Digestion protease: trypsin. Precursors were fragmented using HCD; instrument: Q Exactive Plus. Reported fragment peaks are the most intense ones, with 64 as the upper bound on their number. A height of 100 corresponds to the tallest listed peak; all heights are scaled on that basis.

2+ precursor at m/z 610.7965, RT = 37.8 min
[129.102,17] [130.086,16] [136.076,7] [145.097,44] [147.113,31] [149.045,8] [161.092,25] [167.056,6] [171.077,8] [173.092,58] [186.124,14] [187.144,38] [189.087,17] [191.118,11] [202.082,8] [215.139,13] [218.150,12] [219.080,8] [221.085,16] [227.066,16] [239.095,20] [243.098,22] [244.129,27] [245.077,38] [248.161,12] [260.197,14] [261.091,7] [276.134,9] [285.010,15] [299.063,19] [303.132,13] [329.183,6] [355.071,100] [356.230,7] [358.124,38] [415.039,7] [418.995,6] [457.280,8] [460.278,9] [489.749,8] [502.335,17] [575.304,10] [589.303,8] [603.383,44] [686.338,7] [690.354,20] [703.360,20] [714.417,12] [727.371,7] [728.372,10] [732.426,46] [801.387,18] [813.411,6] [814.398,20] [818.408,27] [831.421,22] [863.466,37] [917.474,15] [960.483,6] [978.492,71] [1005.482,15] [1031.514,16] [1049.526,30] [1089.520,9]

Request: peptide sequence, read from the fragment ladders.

The neutral mass calculated from the precursor m/z 610.7965 and charge 2+ is 1219.578 Da.

Start at 19.018 (water plus a proton) and follow the y series from the C-terminus:
y1 147.113: +128.095 = K
y2 260.197: +113.084 = L/I
y(n) 502.335: +242.138 = maybe E + L/I, or K + N; order not shown
y(n) 603.383: +101.048 = T
y(n) 732.426: +129.043 = E
y(n) 863.466: +131.040 = M
y(n) 978.492: +115.026 = D
Last y -> MH+ (whole peptide): 242.09 = maybe N + Q; order not shown

Beginning at a proton (1.007), read the b ions from the N-terminus:
b2 243.098: +242.091 = maybe N + Q; order not shown
b3 358.124: +115.026 = D

Sequence with mass gaps: [242.091]DMET[242.138]LK. Any L could be I.

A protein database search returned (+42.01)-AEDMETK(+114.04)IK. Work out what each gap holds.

242.091 Da is (+42.01)-AE, whose residues add up to 242.090.
242.138 Da is K(+114.04), whose residues add up to 242.138.
Total: 1219.575 Da calculated, 1219.578 Da from the precursor.

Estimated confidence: very high
Peak identities:
- y1-H2O, 129.102
- y1-NH3, 130.086
- y1, 147.113
- b2, 243.098
- y2, 260.197
- b3, 358.124
- TK(+114.04)I internal, 457.280
- y7(2+), 489.749
- y3, 502.335
- y4, 603.383
- y5-H2O, 714.417
- y5, 732.426
- y6, 863.466
- y7-H2O, 960.483
- y7, 978.492
- y8-H2O, 1089.520